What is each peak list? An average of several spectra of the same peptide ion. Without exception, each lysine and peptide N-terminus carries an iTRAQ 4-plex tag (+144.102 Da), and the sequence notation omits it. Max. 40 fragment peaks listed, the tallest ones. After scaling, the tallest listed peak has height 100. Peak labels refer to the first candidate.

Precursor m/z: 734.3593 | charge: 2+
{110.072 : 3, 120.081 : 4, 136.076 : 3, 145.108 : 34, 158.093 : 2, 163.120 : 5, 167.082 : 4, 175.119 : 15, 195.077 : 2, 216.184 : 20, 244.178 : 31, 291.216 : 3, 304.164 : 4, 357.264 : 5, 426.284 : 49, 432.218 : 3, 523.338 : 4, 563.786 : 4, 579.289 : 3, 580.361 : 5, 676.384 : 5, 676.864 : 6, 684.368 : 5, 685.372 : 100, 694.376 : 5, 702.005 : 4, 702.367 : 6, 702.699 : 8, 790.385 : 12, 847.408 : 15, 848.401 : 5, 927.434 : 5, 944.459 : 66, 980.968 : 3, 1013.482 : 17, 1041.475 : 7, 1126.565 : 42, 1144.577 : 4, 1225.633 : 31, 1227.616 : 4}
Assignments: 685.372 is p-H3PO4++; 944.459 is y8+; 426.284 is b3-H3PO4+; 1126.565 is y10-H3PO4+; 145.108 is whole tag; 244.178 is b1+; 216.184 is a1+; 1013.482 is y9-H3PO4+; 175.119 is y1+; 847.408 is y7+; 790.385 is y6+; 848.401 is y7+ iso1; 927.434 is y8-NH3+; 357.264 is b2+; 580.361 is b5-H3PO4+; 563.786 is y10-H3PO4++; 120.081 is imm F; 523.338 is b4-H3PO4+; 304.164 is y2+; 579.289 is y4+; 432.218 is y3+; 158.093 is y1-NH3+
Proposed sequence: VIS[Phospho]PGPNFQER
How sure: 0.99
Mods: phosphorylation on S3 | Monoisotopic mass: 1466.7041 Da | Share of listed intensity explained: 81% | Bonds covered: 9 of 10 | Protein match: Palmdelphin (Palmd, Q9JHU2) | Location: 276-286 | Protein's organism: Mus musculus | Residues whose order the peaks leave open: P6-N7

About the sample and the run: The sample was obtained from Mus musculus. Fragmentation type: HCD.